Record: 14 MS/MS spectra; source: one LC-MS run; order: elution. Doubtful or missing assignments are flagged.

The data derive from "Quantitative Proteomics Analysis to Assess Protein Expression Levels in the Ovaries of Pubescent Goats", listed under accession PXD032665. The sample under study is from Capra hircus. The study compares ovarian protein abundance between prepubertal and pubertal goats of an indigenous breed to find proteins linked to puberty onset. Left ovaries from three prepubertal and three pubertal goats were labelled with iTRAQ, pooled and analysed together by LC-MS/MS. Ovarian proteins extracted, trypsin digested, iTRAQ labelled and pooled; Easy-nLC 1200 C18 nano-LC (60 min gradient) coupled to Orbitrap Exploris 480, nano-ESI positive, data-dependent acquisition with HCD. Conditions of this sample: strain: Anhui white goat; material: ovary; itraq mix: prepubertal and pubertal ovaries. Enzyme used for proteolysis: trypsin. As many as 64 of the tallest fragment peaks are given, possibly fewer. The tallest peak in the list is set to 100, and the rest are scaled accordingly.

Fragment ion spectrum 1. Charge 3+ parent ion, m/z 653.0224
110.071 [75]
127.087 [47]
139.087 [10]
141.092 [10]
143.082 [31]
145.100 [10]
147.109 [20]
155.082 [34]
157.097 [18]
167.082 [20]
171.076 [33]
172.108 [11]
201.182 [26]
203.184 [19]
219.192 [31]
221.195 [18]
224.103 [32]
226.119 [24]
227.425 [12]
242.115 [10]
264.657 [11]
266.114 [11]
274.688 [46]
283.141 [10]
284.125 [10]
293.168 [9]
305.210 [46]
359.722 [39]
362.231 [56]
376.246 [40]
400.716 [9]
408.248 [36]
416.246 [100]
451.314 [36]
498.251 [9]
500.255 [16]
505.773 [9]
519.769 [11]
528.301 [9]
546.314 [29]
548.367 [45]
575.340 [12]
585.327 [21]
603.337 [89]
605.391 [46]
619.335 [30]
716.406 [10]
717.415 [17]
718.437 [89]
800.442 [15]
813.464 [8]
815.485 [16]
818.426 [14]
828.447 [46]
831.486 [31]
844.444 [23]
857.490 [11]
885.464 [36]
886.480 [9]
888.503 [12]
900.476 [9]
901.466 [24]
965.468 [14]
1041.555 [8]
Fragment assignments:
127.087,int GP-CO
143.082,int GP(ox)-CO
155.082,int GP
171.076,int GP(ox)
226.119,int PQ
274.688,y2 2+
283.141,int GPQ
305.210,cleaved tag
359.722,y4 2+
362.231,b1
416.246,y5 2+
451.314,y1
528.301,b3-H2O
546.314,b3
548.367,y2
575.340,a4
585.327,b4-H2O
603.337,b4
605.391,y3
718.437,y4
828.447,b6
831.486,y5
885.464,b7
888.503,y6
Peptide call: (itraq8)-GPSGPQGPSGP(ox)P(ox)GPK(itraq8)
Assignment confidence: medium, 65%
Other contenders: (itraq8)-GPSGPQGP(ox)SGPP(ox)GPK(itraq8) [very low, 5%]; another sequence or form [very low, 30%]
Positional isomers that this scan does not fully resolve.

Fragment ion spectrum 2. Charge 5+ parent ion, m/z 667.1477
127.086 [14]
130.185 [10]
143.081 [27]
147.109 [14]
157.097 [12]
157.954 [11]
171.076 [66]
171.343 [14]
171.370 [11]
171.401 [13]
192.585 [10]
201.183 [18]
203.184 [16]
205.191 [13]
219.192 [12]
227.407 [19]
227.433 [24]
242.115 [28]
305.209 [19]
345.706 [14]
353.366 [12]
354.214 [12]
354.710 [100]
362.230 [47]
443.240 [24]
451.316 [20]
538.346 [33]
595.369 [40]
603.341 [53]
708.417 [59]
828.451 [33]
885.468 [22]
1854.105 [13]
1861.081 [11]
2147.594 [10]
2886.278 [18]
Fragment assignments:
143.081,int P(ox)G-CO
171.076,int P(ox)G
305.209,cleaved tag
345.706,y4-H2O 2+
354.710,y4 2+
362.230,b1
451.316,y1
538.346,y2
595.369,y3
603.341,b4
708.417,y4
828.451,b6
885.468,b7
Peptide call: (itraq8)-GPSGPQGPSGPP(ox)GP(ox)K(itraq8)GNSGEP(ox)GAP(ox)GSK(itraq8)
Assignment confidence: very low, 10%
Other contenders: (itraq8)-GPSGPQGP(ox)SGPP(ox)GPK(itraq8)GNSGEP(ox)GAP(ox)GSK(itraq8) [very low, 10%]; (itraq8)-GPSGPQGPSGP(ox)P(ox)GPK(itraq8)GNSGEP(ox)GAP(ox)GSK(itraq8) [very low, 10%]; another sequence or form [medium, 70%]
Positional isomers that this scan does not fully resolve.

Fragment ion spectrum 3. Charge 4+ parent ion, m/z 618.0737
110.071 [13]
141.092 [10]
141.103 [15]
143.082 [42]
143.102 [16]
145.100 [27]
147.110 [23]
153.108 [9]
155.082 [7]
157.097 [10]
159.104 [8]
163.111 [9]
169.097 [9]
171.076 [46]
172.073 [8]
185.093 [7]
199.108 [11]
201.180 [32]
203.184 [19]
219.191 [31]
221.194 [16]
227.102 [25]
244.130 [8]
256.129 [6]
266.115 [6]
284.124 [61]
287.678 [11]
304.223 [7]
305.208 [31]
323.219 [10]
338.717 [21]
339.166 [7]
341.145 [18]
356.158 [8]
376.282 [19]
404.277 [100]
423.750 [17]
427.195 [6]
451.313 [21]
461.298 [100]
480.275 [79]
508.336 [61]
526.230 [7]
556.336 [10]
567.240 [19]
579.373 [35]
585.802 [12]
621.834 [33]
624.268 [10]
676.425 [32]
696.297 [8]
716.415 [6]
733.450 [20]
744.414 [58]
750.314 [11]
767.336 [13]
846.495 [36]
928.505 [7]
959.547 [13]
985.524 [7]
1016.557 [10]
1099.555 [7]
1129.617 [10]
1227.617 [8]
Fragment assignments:
141.103,int PA-CO
143.082,int GP(ox)-CO
155.082,int GP
157.097,int PS-CO
169.097,int PA
171.076,int GP(ox)
185.093,int PS
199.108,int P(ox)P(ox)-CO
227.102,int P(ox)P(ox)
284.124,int GP(ox)P(ox)
338.717,y4 2+
339.166,int P(ox)GPA
341.145,int GP(ox)P(ox)G
376.282,a1
404.277,b1
423.750,y6 2+
451.313,y1
461.298,b2
480.275,y7 2+
508.336,y2
556.336,b3-H2O
567.240,int P(ox)P(ox)GP(ox)P(ox)G
579.373,y3
621.834,y10 2+
676.425,y4
716.415,y5-NH3
733.450,y5
744.414,b5
846.495,y6
928.505,b7
959.547,y7
985.524,b8
1016.557,y8
1099.555,b9
1129.617,y9
1227.617,b11
Peptide call: (itraq8)-VGP(ox)P(ox)GPSGNAGP(ox)P(ox)GP(ox)P(ox)GPAGK(itraq8)
Assignment confidence: medium, 75%
Other contenders: another sequence or form [very low, 25%]

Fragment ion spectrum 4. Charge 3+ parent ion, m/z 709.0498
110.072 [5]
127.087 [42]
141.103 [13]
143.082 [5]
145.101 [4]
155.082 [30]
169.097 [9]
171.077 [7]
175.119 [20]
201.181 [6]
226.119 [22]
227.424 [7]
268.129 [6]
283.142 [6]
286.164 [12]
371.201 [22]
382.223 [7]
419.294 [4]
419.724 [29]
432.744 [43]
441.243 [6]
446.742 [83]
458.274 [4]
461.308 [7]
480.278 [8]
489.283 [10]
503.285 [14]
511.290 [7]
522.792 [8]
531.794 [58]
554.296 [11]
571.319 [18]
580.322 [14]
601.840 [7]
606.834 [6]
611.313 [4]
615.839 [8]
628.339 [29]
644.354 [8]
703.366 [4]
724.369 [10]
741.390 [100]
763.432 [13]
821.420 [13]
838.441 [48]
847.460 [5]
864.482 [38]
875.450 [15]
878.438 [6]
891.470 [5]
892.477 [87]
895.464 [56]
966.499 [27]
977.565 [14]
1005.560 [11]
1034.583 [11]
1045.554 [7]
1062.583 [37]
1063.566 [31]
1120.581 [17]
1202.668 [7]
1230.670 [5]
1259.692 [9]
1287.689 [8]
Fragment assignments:
127.087,int GP-CO
141.103,int PA-CO
143.082,int P(ox)G-CO
155.082,int GP
169.097,int PA
171.077,int P(ox)G
175.119,y1
226.119,int GPA
268.129,int GPP(ox)
283.142,int GPAG
286.164,y5 2+
371.201,y7 2+
382.223,b5 2+
419.724,y8 2+
441.243,y4-NH3
446.742,b6 2+
458.274,y4
461.308,b1
503.285,b7 2+
522.792,b8-H2O 2+
531.794,b8 2+
554.296,y5-NH3
571.319,y5
580.322,b9 2+
606.834,b10-H2O 2+
611.313,y6-NH3
615.839,b10 2+
628.339,y6
644.354,b11 2+
703.366,parent-NH3 3+
724.369,y7-NH3
741.390,y7
763.432,b5
821.420,y8-NH3
838.441,y8
864.482,a6
875.450,b6-NH3
878.438,y9-NH3
892.477,b6
895.464,y9
966.499,y10
977.565,a7
1005.560,b7
1034.583,a8
1045.554,b8-NH3
1062.583,b8
1063.566,y11
1120.581,y12
1230.670,b10
1259.692,a11
1287.689,b11
Peptide call: (itraq8)-RGSTGEIGPAGPP(ox)GP(ox)P(ox)GLR
Assignment confidence: medium, 75%
Other contenders: another sequence or form [very low, 25%]

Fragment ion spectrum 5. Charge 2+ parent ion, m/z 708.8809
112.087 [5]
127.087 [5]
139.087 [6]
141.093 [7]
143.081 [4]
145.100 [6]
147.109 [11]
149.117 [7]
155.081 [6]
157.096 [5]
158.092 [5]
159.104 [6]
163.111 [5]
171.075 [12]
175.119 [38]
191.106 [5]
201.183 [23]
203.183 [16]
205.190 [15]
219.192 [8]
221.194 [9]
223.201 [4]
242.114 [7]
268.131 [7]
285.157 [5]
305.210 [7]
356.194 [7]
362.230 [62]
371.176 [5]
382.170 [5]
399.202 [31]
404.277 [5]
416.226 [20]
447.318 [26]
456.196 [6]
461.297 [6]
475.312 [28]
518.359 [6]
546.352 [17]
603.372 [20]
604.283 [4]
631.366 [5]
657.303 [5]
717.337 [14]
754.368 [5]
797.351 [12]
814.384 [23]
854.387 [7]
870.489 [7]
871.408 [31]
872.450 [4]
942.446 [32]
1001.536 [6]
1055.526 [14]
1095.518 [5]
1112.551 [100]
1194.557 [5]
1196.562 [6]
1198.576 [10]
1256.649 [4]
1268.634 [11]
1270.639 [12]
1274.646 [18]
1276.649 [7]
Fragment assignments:
112.087,R-NH3 immonium
127.087,int GP-CO
143.081,int P(ox)G-CO
155.081,int GP
158.092,y1-NH3
171.075,int P(ox)G
175.119,y1
242.114,int P(ox)GA
305.210,cleaved tag
362.230,b1
399.202,y4-NH3
416.226,y4
447.318,a2
475.312,b2
518.359,a3
546.352,b3
603.372,b4
604.283,y6
717.337,y7
797.351,y8-NH3
814.384,y8
854.387,y9-NH3
870.489,b7
871.408,y9
942.446,y10
1001.536,b8
1055.526,y11
Peptide call: (itraq8)-GLAGPP(ox)GMP(ox)GAR
Assignment confidence: medium, 75%
Other contenders: another sequence or form [very low, 25%]

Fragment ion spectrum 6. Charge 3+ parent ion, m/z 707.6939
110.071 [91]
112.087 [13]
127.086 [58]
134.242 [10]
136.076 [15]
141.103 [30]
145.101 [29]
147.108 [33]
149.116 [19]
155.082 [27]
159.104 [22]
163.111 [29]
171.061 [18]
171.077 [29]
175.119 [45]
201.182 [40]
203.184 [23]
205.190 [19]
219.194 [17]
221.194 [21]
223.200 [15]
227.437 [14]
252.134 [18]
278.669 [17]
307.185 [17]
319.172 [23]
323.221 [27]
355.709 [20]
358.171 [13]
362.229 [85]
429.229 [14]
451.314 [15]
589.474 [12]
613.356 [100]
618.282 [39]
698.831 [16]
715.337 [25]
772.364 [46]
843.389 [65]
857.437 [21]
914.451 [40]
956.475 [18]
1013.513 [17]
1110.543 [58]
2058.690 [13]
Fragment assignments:
112.087,R-NH3 immonium
127.086,int PG-CO
155.082,int PG
171.077,int P(ox)G
175.119,y1
252.134,int PPG
319.172,y3
358.171,y7 2+
362.229,b1
613.356,b4
618.282,y6
715.337,y7
772.364,y8
843.389,y9
857.437,b6
956.475,y10
1013.513,y11
1110.543,y12
Peptide call: (itraq8)-GPPGPM(ox)GPPGLAGPP(ox)GESGR
Assignment confidence: medium, 65%
Other contenders: another sequence or form [very low, 35%]

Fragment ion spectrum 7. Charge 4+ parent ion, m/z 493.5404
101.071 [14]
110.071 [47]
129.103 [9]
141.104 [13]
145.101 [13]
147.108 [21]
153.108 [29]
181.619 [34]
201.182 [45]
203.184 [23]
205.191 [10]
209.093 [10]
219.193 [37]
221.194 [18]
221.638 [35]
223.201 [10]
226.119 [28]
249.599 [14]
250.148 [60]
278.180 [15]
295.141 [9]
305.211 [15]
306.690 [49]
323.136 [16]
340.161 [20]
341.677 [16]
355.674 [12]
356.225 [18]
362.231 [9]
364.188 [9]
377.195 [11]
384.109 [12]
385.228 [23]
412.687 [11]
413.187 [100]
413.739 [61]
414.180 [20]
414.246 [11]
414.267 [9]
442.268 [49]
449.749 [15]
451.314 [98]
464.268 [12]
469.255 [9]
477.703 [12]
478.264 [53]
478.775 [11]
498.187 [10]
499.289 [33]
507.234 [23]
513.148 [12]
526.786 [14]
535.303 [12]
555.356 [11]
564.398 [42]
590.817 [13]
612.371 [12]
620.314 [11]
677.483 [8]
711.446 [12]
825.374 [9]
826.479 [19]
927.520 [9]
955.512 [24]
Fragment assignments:
101.071,Q immonium
110.071,H immonium
250.148,b1 2+
305.211,cleaved tag
306.690,b2 2+
340.161,int PQN
356.225,b3 2+
413.739,b4 2+
451.314,y1
469.255,b5-H2O 2+
478.264,b5 2+
499.289,b1
526.786,b6 2+
564.398,y2
590.817,b7 2+
612.371,b2
677.483,y3
711.446,b3
826.479,b4
927.520,a5
955.512,b5
Peptide call: (itraq8)-H(cam)LVDEPQNLIK(itraq8)
Assignment confidence: medium, 70%
Other contenders: another sequence or form [very low, 30%]

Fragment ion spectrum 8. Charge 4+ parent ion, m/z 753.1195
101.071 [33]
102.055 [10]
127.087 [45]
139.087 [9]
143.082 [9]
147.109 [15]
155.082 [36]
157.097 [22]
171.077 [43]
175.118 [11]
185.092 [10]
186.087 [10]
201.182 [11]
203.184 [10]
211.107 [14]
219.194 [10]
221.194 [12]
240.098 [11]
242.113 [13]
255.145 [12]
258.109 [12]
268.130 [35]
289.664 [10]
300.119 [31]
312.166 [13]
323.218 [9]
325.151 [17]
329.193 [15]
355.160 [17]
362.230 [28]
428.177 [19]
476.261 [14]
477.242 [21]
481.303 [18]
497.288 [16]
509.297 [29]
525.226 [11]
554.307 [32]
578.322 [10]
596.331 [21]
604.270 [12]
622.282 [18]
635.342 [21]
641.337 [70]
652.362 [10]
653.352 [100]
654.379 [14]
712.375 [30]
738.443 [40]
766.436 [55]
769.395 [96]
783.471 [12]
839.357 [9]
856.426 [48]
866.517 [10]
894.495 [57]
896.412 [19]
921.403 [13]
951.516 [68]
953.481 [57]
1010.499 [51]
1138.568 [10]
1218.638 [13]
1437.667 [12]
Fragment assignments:
101.071,Q immonium
102.055,E immonium
127.087,int GP-CO
143.082,int P(ox)G-CO
155.082,int GP
157.097,int PS-CO
171.077,int P(ox)G
175.118,y1
185.092,int PS
186.087,int QG
211.107,int PP(ox)
240.098,int EQ-H2O
242.113,int GPS
255.145,y2-NH3
258.109,int EQ
268.130,int GPP(ox)
300.119,int P(ox)GE
312.166,y3-NH3
325.151,int GPP(ox)G
329.193,y3
355.160,int PP(ox)GS
362.230,b1
428.177,int P(ox)GEQ
477.242,y11 2+
481.303,a2
497.288,y5
509.297,b2
525.226,int P(ox)GPP(ox)GS
554.307,y6
578.322,b3-H2O
596.331,b3
635.342,b4-H2O
641.337,y7
653.352,b4
712.375,y8
738.443,a5
766.436,b5
769.395,y9
856.426,y10
894.495,b6
896.412,y20 2+
951.516,b7
953.481,y11
1010.499,y12
1138.568,y13
1218.638,b10
1437.667,y16
Peptide call: (itraq8)-GFSGLQGPP(ox)GPP(ox)GSP(ox)GEQGPSGASGPAGPR
Assignment confidence: medium, 65%
Other contenders: another sequence or form [very low, 35%]

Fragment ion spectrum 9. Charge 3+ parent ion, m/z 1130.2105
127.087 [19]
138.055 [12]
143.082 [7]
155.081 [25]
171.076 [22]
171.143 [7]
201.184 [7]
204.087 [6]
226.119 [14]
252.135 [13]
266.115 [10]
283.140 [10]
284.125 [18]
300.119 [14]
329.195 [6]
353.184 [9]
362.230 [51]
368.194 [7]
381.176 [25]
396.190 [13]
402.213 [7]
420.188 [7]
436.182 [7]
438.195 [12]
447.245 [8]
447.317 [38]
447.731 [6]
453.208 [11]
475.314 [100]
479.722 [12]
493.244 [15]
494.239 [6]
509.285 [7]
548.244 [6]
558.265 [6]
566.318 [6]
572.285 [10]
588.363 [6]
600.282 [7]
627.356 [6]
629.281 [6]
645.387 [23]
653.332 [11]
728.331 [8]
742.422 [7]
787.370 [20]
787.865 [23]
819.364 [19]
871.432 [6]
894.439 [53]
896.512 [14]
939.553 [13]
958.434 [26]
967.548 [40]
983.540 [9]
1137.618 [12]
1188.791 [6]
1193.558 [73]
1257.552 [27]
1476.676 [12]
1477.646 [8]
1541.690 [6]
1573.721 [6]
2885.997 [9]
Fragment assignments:
226.119,int PGA
252.135,int GPP
266.115,int PGE-H2O
283.140,int GPQ
284.125,int PGE
300.119,int GEP(ox)
329.195,y3
362.230,b1
381.176,int PPGE
396.190,int P(ox)GPQ
447.317,a2
453.208,int P(ox)GPQG
475.314,b2
479.722,y10 2+
509.285,y5-CH4SO
558.265,int PQGFQ
588.363,b3
629.281,y13 2+
645.387,b4
653.332,y7-CH4SO
819.364,y17 2+
894.439,y10-CH4SO
896.512,b7
939.553,a8
958.434,y10
967.548,b8
1137.618,b10
1193.558,y13-CH4SO
1257.552,y13
1476.676,y16-CH4SO
1573.721,y17-CH4SO
Peptide call: (itraq8)-GLP(ox)GPPGAP(ox)GPQGFQGPPGEP(ox)GEP(ox)GASGPM(ox)GPR
Assignment confidence: very low, 30%
Other contenders: (itraq8)-GLP(ox)GPPGAP(ox)GPQGFQGPPGEP(ox)GEP(ox)GASGP(ox)MGPR [very low, 10%]; another sequence or form [low, 60%]
Positional isomers that this scan does not fully resolve.

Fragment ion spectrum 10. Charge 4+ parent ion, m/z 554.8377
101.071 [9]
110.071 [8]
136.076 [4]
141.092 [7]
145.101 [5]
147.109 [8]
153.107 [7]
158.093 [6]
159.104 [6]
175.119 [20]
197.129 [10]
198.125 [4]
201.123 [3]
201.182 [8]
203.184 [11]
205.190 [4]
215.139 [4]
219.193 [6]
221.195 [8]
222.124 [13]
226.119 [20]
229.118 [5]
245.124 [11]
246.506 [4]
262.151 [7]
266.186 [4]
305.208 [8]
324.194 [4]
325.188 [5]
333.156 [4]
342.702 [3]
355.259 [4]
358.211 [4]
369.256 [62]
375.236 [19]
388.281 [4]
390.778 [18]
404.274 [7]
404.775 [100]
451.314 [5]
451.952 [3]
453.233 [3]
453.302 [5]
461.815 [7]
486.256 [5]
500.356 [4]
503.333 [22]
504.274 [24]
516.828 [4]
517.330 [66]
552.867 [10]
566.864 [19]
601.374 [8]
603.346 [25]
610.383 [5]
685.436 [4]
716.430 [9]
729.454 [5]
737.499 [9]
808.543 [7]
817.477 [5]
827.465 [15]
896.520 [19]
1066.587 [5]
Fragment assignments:
101.071,Q immonium
158.093,y1-NH3
175.119,y1
197.129,int T(-h2o)L
201.123,int IS
226.119,int PQ
229.118,int VE
245.124,y2-NH3
262.151,y2
358.211,y3-NH3
369.256,b1 2+
375.236,y3
404.775,b2 2+
453.302,b3 2+
486.256,y4-H2O
504.274,y4
517.330,b4 2+
566.864,b5 2+
601.374,b6-H2O 2+
603.346,y5
610.383,b6 2+
716.430,y6
737.499,b1
808.543,b2
896.520,y8
1066.587,y10-H2O
Peptide call: (itraq8)-K(itraq8)APQVSTPT(-h2o)LVEISR
Assignment confidence: very low, 35%
Other contenders: (itraq8)-K(itraq8)APQVS(-h2o)TPTLVEISR [very low, 30%]; (itraq8)-K(itraq8)APQVST(-h2o)PTLVEISR [very low, 25%]; another sequence or form [very low, 10%]
Positional isomers that this scan does not fully resolve.

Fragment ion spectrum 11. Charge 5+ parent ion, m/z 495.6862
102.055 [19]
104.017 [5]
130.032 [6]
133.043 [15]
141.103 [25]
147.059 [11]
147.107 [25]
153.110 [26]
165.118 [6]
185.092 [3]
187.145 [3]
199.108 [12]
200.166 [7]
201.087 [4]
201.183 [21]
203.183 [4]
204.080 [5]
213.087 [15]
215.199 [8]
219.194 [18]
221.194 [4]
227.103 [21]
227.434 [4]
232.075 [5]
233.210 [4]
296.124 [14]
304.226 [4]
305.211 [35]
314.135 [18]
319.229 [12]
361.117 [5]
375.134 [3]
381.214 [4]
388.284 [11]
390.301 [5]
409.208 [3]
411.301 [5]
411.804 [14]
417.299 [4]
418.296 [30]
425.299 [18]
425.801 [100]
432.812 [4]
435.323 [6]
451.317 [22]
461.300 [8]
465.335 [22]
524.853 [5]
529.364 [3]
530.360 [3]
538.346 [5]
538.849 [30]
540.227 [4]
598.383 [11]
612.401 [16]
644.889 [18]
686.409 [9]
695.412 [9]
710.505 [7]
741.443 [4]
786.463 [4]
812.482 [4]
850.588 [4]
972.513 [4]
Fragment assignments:
102.055,E immonium
133.043,C(cam) immonium
296.124,int PDT-H2O
305.211,cleaved tag
314.135,int PDT
375.134,int C(cam)AE(me)
390.301,a1
418.296,b1
425.801,b2 2+
451.317,y1
538.849,b4 2+
540.227,int PEPDT
598.383,y2
644.889,b6 2+
686.409,b7-H2O 2+
695.412,b7 2+
741.443,y3
812.482,y4
850.588,b2
972.513,y5
Peptide call: (itraq8)-LK(itraq8)PEPDTLC(cam)AE(me)FK(itraq8)
Assignment confidence: fairly high, 85%
Other contenders: another sequence or form [very low, 15%]
Cleavages seen: 10 of 12

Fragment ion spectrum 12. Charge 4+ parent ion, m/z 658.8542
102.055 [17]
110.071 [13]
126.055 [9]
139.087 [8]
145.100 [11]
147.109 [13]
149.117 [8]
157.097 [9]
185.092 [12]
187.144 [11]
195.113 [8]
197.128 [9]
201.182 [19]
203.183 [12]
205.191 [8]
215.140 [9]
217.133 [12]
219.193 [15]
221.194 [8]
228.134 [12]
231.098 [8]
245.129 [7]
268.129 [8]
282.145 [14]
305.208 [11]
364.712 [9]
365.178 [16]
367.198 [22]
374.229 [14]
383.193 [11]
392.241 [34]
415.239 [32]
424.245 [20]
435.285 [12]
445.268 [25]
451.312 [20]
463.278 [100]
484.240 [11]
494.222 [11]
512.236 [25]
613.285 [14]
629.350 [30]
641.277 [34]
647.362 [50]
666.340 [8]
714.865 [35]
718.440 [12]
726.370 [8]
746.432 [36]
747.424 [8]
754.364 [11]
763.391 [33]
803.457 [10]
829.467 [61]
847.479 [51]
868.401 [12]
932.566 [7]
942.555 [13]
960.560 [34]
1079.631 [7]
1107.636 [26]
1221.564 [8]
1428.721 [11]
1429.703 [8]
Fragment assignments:
102.055,E immonium
157.097,int PS-CO
185.092,int PS
187.144,int TL-CO
195.113,int PP
197.128,int TL-H2O
215.140,int TL
217.133,int FP-CO
228.134,int LN
231.098,int TE
245.129,int FP
282.145,int PPS
383.193,int PPST
392.241,b1
435.285,a2
445.268,b2-H2O
451.312,y1
463.278,b2
512.236,int PPSTE
629.350,b4-H2O
647.362,b4
666.340,y9 2+
714.865,y10 2+
718.440,a5
746.432,b5
763.391,y11 2+
829.467,b6-H2O
847.479,b6
932.566,a7
942.555,b7-H2O
960.560,b7
1079.631,a8
1107.636,b8
1428.721,y10
Peptide call: (itraq8)-SAPSVTLFPPSTEELNANK(itraq8) and a sodium ion in place of a proton (+21.982 Da), position not fixed by the fragments
Assignment confidence: fairly high, 90%

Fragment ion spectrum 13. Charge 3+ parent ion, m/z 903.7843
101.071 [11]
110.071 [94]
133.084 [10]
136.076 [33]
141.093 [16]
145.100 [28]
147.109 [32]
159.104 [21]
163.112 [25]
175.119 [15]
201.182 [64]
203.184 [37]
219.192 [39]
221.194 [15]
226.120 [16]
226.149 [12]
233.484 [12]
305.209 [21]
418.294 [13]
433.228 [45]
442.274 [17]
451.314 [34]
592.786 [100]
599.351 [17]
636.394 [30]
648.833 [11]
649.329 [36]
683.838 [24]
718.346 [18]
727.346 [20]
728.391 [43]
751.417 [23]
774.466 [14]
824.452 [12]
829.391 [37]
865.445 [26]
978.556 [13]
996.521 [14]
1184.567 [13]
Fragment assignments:
110.071,H immonium
433.228,b4 2+
451.314,y1
592.786,b7 2+
599.351,b2
636.394,y3
649.329,b8 2+
683.838,b9-H2O 2+
727.346,b10-H2O 2+
728.391,b3
751.417,y4
829.391,b12 2+
865.445,b4
1184.567,b7
Peptide call: (itraq8)-FFEHFGDLSSADAVMN(deam)NAK(itraq8)
Assignment confidence: fairly high, 85%
Other contenders: another sequence or form [very low, 15%]
Cleavages seen: 9 of 18

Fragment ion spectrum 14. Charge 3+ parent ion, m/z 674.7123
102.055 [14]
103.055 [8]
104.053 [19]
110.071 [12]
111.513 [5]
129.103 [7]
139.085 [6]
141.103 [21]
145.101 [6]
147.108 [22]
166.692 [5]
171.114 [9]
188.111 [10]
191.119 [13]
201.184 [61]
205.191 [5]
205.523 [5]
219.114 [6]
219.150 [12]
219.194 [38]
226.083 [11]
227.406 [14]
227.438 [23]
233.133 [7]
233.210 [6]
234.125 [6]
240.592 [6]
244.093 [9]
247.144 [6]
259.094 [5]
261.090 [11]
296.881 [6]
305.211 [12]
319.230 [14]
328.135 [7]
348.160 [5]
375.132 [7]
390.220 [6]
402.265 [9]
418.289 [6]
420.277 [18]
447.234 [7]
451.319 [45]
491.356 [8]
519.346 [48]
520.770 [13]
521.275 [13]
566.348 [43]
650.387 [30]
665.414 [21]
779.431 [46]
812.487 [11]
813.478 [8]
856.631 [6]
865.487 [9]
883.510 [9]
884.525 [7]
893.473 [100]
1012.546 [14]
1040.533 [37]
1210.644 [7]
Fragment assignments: -
Peptide call: no peptide assigned